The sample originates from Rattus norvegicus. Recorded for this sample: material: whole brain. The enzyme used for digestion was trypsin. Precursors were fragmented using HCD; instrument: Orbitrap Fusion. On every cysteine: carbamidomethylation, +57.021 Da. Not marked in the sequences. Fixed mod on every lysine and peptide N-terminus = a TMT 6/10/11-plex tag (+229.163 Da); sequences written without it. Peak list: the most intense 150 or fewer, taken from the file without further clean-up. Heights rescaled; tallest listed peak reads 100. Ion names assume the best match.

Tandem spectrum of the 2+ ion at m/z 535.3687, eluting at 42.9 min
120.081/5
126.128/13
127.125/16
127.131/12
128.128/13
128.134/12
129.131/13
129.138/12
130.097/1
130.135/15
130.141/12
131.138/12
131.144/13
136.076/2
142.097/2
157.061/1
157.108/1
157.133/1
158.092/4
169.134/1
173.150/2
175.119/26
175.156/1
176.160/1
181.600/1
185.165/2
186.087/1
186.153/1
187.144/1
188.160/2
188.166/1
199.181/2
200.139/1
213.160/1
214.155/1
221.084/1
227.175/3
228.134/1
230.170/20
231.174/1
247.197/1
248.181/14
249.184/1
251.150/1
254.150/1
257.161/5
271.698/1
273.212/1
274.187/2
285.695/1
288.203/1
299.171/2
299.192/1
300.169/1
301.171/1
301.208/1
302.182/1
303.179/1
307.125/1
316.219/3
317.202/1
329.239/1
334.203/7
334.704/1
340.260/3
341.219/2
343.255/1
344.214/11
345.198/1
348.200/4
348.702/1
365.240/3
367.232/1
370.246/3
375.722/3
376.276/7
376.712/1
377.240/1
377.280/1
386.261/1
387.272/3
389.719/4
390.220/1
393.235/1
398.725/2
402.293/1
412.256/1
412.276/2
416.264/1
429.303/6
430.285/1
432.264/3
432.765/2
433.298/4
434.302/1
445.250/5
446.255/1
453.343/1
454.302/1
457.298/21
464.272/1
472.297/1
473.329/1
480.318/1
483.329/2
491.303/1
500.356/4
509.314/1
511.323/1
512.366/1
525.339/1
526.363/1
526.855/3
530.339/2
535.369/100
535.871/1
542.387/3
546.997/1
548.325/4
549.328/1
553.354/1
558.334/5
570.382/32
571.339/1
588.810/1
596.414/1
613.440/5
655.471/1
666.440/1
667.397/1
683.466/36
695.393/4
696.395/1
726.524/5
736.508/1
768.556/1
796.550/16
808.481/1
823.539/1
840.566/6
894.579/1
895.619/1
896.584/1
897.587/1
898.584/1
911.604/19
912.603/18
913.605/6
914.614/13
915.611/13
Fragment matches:
535.37 p^2
683.47 b4
570.38 b3
175.12 y1
457.30 b2
230.17 intact tag
127.13 tag reporter
796.55 b5
130.14 tag reporter
128.13 tag reporter
126.13 tag reporter
129.13 tag reporter
131.14 tag reporter
130.14 tag reporter
129.14 tag reporter
128.13 tag reporter
131.14 tag reporter
127.13 tag reporter
344.21 b1
429.30 a2
257.16 y2-NH3
726.52 y6
613.44 y5
158.09 y1-NH3
500.36 y4
542.39 a3
387.27 y3
340.26 internal-LIL
316.22 a1
526.86 p-NH3^2
370.25 y3-NH3
227.18 internal-LI
199.18 internal-LI-CO
274.19 y2
483.33 y4-NH3
185.17 internal-LV-CO
768.56 a5
231.17 intact tag+i
213.16 internal-LV
895.62 b6
655.47 a4
157.11 y1-H2O
666.44 b4-NH3
526.36 p-H2O^2
453.34 internal-LILL
553.35 b3-NH3
535.87 p^2+i
596.41 y5-NH3
Best match: NLILLVR
Confidence: fairly high, 95%
Mods: only the fixed ones
Chemical formula: C47[13C]4H93N12[15N]O11
Monoisotopic mass: 1068.7222 Da
Cleavages seen: 6 of 6
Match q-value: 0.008
Precursor neutral mass: 1068.723 Da
Stretches of unproven order: none